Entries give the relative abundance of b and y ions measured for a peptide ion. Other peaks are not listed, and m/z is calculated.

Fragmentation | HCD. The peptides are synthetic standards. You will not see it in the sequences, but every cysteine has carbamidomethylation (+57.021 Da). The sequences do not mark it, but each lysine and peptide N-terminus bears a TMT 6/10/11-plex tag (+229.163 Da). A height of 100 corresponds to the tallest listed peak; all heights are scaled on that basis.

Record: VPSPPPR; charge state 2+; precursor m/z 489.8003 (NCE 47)
175.119 | 45 y1; 233.642 | 5 y4 2+; 272.172 | 16 y2; 329.239 | 63 b1; 369.224 | 18 y3; 426.291 | 5 b2; 466.277 | 47 y4; 513.323 | 100 b3
553.309 | 7 y5; 650.362 | 51 y6

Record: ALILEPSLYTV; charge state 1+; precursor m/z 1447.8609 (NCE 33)
301.207 | 18 b1; 414.291 | 46 b2; 527.375 | 66 b3; 640.460 | 57 b4; 679.366 | 7 y6; 769.502 | 100 b5; 866.555 | 5 b6; 953.587 | 10 b7
1066.671 | 7 b8; 1229.734 | 5 b9; 1330.782 | 2 b10

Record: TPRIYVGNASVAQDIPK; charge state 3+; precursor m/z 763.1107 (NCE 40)
237.168 | 4 y2 2+; 292.690 | 2 b3 2+; 331.218 | 8 b1; 376.276 | 35 y1; 430.763 | 2 b5 2+; 473.328 | 100 y2; 480.297 | 2 b6 2+; 500.305 | 2 y7 2+
508.808 | 2 b7 2+; 543.821 | 2 y8 2+; 565.830 | 16 b8 2+; 579.340 | 1 y9 2+; 584.372 | 2 b3; 586.413 | 12 y3; 601.348 | 14 b9 2+; 636.361 | 7 y10 2+
644.864 | 30 b10 2+; 694.398 | 9 b11 2+; 701.440 | 6 y4; 729.917 | 5 b12 2+; 793.946 | 1 b13 2+; 829.498 | 2 y5; 851.460 | 7 b14 2+; 860.519 | 1 b5
900.535 | 2 y6; 1130.652 | 3 b8; 1201.689 | 1 b9; 1271.716 | 1 y10; 1288.721 | 3 b10

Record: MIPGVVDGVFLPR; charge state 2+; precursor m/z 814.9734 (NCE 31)
175.119 | 2 y1; 272.172 | 7 y2; 361.211 | 57 b1; 385.256 | 3 y3; 474.295 | 89 b2; 532.324 | 2 y4; 571.348 | 1 b3; 578.330 | 4 y11 2+
628.369 | 3 b4; 634.872 | 3 y12 2+; 688.414 | 59 y6; 727.437 | 7 b5; 803.441 | 4 y7; 826.506 | 3 b6; 902.509 | 5 y8; 941.533 | 27 b7
998.554 | 5 b8; 1001.578 | 1 y9; 1058.599 | 6 y10; 1097.623 | 6 b9; 1155.652 | 100 y11; 1244.691 | 6 b10; 1268.736 | 14 y12; 1357.775 | 5 b11

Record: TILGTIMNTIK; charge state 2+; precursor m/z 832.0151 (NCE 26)
331.218 | 48 b1; 376.276 | 100 y1; 444.302 | 75 b2; 489.360 | 24 y2; 557.386 | 94 b3; 590.407 | 23 y3; 614.407 | 28 b4; 704.450 | 29 y4
715.455 | 35 b5; 828.539 | 45 b6; 835.491 | 62 y5; 948.575 | 25 y6; 959.580 | 24 b7; 1049.623 | 20 y7; 1073.623 | 12 b8; 1106.644 | 69 y8
1174.670 | 18 b9; 1219.728 | 46 y9; 1287.754 | 25 b10

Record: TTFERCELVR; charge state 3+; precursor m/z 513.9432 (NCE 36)
175.119 | 94 y1; 274.187 | 12 y2; 331.218 | 10 b1; 338.676 | 5 y5 2+; 387.271 | 31 y3; 416.727 | 34 y6 2+; 432.266 | 41 b2; 432.742 | 18 b5 2+
481.248 | 3 y7 2+; 512.758 | 7 b6 2+; 516.314 | 21 y4; 554.782 | 6 y8 2+; 577.279 | 100 b7 2+; 579.334 | 34 b3; 605.306 | 13 y9 2+; 633.821 | 72 b8 2+
676.345 | 47 y5; 683.355 | 43 b9 2+; 708.377 | 27 b4; 1153.551 | 3 b7; 1209.604 | 3 y9; 1266.635 | 3 b8

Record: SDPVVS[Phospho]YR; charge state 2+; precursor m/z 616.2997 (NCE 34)
175.119 | 25 y1; 317.202 | 5 b1; 338.182 | 13 y2; 432.229 | 100 b2; 529.282 | 5 b3; 628.350 | 16 b4; 727.419 | 4 b5

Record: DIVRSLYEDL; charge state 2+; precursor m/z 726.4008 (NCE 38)
132.102 | 6 y1; 247.129 | 9 y2; 345.197 | 25 b1; 376.171 | 2 y3; 400.745 | 8 b5 2+; 457.287 | 8 b6 2+; 458.281 | 12 b2; 538.819 | 10 b7 2+
557.350 | 12 b3; 603.340 | 29 b8 2+; 660.854 | 100 b9 2+; 713.451 | 1 b4; 800.483 | 1 b5; 895.452 | 2 y7; 913.567 | 2 b6; 994.520 | 6 y8
1076.630 | 1 b7; 1107.604 | 15 y9

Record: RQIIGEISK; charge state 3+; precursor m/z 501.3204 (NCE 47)
193.639 | 30 b1 2+; 257.669 | 45 b2 2+; 314.211 | 14 b3 2+; 376.276 | 66 y1; 386.271 | 42 b1; 399.263 | 16 b5 2+; 463.308 | 100 y2; 463.785 | 31 b6 2+
514.330 | 12 b2; 576.392 | 25 y3; 627.414 | 10 b3; 705.434 | 4 y4; 762.456 | 27 y5; 797.519 | 9 b5; 875.540 | 5 y6; 926.562 | 22 b6

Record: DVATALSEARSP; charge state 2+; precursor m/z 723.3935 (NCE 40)
116.071 | 15 y1; 203.103 | 15 y2; 345.197 | 100 b1; 359.204 | 6 y3; 430.241 | 35 y4; 444.266 | 36 b2; 515.303 | 24 b3; 616.350 | 24 b4
622.346 | 15 b10 2+; 665.862 | 6 b11 2+; 687.387 | 39 b5; 800.472 | 24 b6; 830.437 | 7 y8; 887.504 | 11 b7; 931.484 | 5 y9; 1002.521 | 13 y10
1016.546 | 10 b8; 1087.583 | 6 b9; 1101.590 | 18 y11